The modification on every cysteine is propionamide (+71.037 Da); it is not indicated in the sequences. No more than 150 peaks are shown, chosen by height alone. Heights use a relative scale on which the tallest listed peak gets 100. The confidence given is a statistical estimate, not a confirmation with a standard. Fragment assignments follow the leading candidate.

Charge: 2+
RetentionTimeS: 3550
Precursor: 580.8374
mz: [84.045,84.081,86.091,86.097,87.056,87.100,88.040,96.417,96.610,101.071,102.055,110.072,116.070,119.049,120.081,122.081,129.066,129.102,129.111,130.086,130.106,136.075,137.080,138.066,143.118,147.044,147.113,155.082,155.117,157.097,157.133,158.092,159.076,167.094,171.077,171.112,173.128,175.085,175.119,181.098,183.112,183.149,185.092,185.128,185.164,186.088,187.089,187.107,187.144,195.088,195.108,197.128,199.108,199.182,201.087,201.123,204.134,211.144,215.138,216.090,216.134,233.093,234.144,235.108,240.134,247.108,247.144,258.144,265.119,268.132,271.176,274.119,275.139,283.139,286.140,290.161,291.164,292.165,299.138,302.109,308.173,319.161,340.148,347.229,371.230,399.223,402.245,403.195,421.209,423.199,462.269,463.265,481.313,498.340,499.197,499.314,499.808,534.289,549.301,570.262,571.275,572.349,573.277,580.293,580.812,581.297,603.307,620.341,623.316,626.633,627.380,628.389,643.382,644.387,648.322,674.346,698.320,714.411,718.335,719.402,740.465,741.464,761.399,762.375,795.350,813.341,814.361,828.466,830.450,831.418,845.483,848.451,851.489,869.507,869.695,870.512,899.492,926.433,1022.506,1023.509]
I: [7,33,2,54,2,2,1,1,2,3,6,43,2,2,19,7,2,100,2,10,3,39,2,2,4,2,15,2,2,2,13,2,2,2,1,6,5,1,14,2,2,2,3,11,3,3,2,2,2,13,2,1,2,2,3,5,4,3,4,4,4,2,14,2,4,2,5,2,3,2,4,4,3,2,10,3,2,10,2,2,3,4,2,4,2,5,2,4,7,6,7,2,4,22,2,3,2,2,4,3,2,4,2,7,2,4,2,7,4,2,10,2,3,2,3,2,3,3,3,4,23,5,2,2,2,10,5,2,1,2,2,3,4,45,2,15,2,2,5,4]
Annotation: 175.119 is y1 | 498.340 is y4 | 627.380 is y5 | 740.465 is y6 | 869.507 is y7 | 292.165 is b2 | 421.209 is b3 | 534.289 is b4 | 158.092 is y1-NH3 | 271.176 is y2-NH3 | 481.313 is y4-NH3 | 851.489 is y7-H2O | 275.139 is b2-NH3 | 403.195 is b3-H2O | 371.230 is int KEL | 84.045 is imm. E-H2O | 84.081 is imm. K-NH3 | 86.097 is imm. L/I | 102.055 is imm. E | 136.075 is imm. Y | 87.100 is imm. L/I 13C | 137.080 is imm. Y 13C | 628.389 is y5 13C | 741.464 is y6 13C | 870.512 is y7 13C
Candidates, best first:
  YKELEPLLR 0.99
Formula: C54H89N13O15
Monoisotopic mass: 1159.6601 Da
Bonds covered: 5 of 8
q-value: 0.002
Source protein: Uncharacterized protein (PANT1444_LOCUS4336, A0A7S0E676)
Order not shown by the fragments: Y1-K2, P6-L8

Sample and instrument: The sample: method: Q Exactive HF. The peptides come from proteins digested with trypsin. Frag. method: HCD.